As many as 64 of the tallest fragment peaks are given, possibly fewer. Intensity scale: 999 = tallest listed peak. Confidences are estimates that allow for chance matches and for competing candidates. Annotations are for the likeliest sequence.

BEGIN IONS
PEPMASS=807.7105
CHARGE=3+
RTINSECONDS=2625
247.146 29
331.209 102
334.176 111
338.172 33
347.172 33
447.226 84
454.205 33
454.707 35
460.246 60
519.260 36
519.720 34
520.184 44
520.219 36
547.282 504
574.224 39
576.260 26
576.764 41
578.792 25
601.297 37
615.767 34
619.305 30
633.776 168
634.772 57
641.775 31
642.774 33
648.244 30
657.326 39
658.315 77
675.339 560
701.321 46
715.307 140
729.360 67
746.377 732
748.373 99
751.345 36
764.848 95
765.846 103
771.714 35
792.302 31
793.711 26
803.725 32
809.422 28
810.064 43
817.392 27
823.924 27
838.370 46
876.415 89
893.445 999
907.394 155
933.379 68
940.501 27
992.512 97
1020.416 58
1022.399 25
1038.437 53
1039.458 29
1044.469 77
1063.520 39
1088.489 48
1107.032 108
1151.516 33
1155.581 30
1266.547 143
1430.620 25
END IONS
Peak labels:
m/z 331.209: y(3)
m/z 460.246: y(4)
m/z 547.282: y(5)
m/z 675.339: y(6)
m/z 338.172: y(6)^2+
m/z 746.377: y(7)
m/z 893.445: y(8)
m/z 447.226: y(8)^2+
m/z 992.512: y(9)
m/z 1155.581: y(10)
m/z 1044.469: y(18)^2+
m/z 247.146: b(2)
m/z 334.176: b(3)
m/z 619.305: b(6)
m/z 907.394: b(8)
m/z 1038.437: b(9)
m/z 1151.516: b(10)
m/z 1266.547: b(11)
m/z 657.326: y(6)-H2O
m/z 658.315: y(6)-NH3
m/z 876.415: y(8)-NH3
m/z 601.297: b(6)-H2O
m/z 729.360: b(7)-H2O
m/z 1020.416: b(9)-H2O
m/z 347.172: internal-FAQ
m/z 520.184: internal-C[+57.0215]MID
m/z 574.224: internal-PSTQC[+57.0215]
Candidate peptides: {"FVSPSTQC[+57.0215]MIDYVFAQSEVGR": 0.99}
Theoretical neutral mass: 2420.1141 Da | Precursor mass error: -1.8 ppm | Intensity explained: 70% | Backbone bonds with an ion: 14 of 20 | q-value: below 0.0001 | Residues whose order the peaks leave open: F1-V2, P4-T6, Q7-C8, V19-R21

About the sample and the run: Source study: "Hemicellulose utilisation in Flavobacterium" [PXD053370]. The sample was taken from Flavobacterium sp. F52. The sample: strain: DSM2064 (UW101); material: whole cells; medium: minimal A medium with glucose. The digest was prepared with trypsin. The data come from Orbitrap Fusion.